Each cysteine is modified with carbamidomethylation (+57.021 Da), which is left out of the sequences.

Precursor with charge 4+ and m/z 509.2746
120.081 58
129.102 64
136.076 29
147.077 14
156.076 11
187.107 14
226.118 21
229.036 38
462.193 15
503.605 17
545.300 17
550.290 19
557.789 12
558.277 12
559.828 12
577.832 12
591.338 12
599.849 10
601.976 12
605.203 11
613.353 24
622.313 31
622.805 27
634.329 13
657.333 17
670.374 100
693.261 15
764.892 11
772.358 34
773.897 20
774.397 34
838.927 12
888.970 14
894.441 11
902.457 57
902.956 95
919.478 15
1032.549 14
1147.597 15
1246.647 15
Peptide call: KEHYVDLKDRPFFAGLV (90%)
Calculated mass: 2033.0734 Da
Precursor mass error: -2.0 ppm
Explained intensity: 35%
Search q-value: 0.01
Measured neutral mass: 2033.069 Da
Residues the ladder does not order: K1-E2, H3-V5, L7-F12, F13-G15, L16-V17
Peak labels:
  120.081 F immonium
  136.076 Y immonium
  601.976 b15 3+
  634.329 b10-NH3 2+
  657.333 b5
  764.892 b12 2+
  772.358 b6
  888.970 y15 2+
  902.457 b15 2+
  902.956 b15 2+ M+1

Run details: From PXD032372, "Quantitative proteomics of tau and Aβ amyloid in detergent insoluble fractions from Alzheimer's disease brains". Taxon: Homo sapiens. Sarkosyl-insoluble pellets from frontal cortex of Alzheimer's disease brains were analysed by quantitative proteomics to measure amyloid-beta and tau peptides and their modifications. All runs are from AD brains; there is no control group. Conditions of this sample: material: frontal cortex; clinical group: Alzheimer's disease. The proteins had been digested by Lys-N. For these measurements the instrument was Orbitrap Eclipse and fragmentation was done by HCD.